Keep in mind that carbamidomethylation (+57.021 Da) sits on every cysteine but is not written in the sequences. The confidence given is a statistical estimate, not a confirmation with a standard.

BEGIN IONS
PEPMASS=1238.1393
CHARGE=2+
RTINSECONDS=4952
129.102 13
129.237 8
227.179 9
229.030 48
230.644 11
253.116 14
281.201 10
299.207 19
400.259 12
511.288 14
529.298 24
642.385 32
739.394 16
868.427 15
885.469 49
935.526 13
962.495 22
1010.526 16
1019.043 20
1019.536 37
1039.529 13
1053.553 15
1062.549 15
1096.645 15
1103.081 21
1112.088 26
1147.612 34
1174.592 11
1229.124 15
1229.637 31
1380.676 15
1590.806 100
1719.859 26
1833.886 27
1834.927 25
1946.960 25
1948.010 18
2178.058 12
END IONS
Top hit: KAVTELNEPLSNEDRNLLSVAY (confident, 99%)
Modified residues: none; Backbone bonds with an ion: 13 of 21; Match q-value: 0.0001; Protein match: 14-3-3 protein eta (YWHAH, Q04917); Order taken from the database: K1-V3, P9-L10, S11-D14, R15-L17
Matched peaks: y14 1590.806, b8 885.469, b18^2+ 13C 1019.536, b21^2+ 1147.612, b6 642.385, precursor-17^2+ 1229.637, y16 1833.886, y15 1719.859, b20^2+ 1112.088, y17 1946.960, b5 529.298, b17^2+ 962.495, b20-18^2+ 1103.081, b18^2+ 1019.043, b3 299.207, b18-17^2+ 1010.526, b7-17 739.394, b19^2+ 1062.549, y12 1380.676, b19-18^2+ 1053.553, b8-17 868.427, precursor-18^2+ 1229.124, b5-18 511.288, y2 253.116, y8 935.526, b4 400.259, b3-18 281.201

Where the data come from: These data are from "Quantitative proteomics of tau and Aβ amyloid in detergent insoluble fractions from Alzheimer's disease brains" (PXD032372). Sample from Homo sapiens. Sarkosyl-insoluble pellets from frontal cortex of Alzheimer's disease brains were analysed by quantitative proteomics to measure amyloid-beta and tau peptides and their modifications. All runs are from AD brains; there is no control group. Sample details: material: frontal cortex; clinical group: Alzheimer's disease. Digestion protease: Lys-N. Setup: Orbitrap Eclipse, HCD.